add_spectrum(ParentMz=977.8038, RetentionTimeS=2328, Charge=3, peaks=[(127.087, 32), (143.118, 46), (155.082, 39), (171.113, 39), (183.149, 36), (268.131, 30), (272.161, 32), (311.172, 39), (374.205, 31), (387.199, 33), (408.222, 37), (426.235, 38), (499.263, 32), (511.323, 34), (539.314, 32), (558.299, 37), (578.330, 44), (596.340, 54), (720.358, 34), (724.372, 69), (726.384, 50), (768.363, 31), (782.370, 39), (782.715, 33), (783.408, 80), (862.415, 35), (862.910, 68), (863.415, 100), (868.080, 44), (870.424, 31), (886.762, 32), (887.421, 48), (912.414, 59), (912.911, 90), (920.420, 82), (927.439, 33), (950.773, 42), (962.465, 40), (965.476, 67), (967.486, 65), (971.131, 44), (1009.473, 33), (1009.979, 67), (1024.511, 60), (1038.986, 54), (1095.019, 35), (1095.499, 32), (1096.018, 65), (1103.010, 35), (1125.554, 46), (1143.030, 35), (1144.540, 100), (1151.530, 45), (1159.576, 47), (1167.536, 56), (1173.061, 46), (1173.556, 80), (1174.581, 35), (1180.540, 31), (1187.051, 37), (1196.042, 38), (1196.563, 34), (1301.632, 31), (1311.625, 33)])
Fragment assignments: none
Interpretation: no reliable match

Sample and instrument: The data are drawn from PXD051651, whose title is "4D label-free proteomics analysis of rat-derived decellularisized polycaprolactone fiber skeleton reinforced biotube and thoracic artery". Sample organism: Rattus norvegicus. Conditions of this sample: material: decellularized polycaprolactone fiber reinforced biotube. Proteolytic enzyme: trypsin. Fragmentation: HCD; instrument: Orbitrap Fusion.